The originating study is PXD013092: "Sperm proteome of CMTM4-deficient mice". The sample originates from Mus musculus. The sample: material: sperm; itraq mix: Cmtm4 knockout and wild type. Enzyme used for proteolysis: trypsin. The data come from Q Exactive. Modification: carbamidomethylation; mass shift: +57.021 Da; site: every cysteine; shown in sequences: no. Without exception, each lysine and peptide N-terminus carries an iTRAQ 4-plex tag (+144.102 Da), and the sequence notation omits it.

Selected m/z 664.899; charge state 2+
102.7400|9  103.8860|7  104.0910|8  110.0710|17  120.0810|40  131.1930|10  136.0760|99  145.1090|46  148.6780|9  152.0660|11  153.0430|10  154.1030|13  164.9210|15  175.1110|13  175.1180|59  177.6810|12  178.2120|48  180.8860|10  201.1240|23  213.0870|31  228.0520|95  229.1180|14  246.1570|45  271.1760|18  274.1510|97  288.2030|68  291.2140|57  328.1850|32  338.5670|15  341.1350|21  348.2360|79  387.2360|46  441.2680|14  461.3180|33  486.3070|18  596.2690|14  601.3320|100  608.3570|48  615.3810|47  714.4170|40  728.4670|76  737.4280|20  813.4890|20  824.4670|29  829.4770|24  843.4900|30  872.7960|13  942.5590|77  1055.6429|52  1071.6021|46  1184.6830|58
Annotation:
- 288.20: y2
- 615.38: y5
- 728.47: y6
- 843.49: y7
- 942.56: y8
- 1055.64: y9
- 274.15: b1
- 387.24: b2
- 486.31: b3
- 601.33: b4
- 714.42: b5
- 813.49: b6
- 271.18: y2-NH3
- 246.16: a1
- 328.19: int. IVD
- 441.27: int. IVDL
- 145.11: tag ion
What it could be:
1) EIVDLVLDRI 0.99
Chemical formula: C57[13C]3H105N14[15N]O18 | Theoretical neutral mass: 1327.7833 Da | Share of listed intensity explained: 45% | Bond coverage: 7 of 9 | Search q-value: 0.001 | From protein: Tubulin alpha-3 chain (Tuba3a, P05214) | Location: 113-122 | Taxon: Mus musculus | Neutral mass: 1327.783 Da | Cleavage: one end was not made by the enzyme | Residues the ladder does not order: L7-D8, R9-I10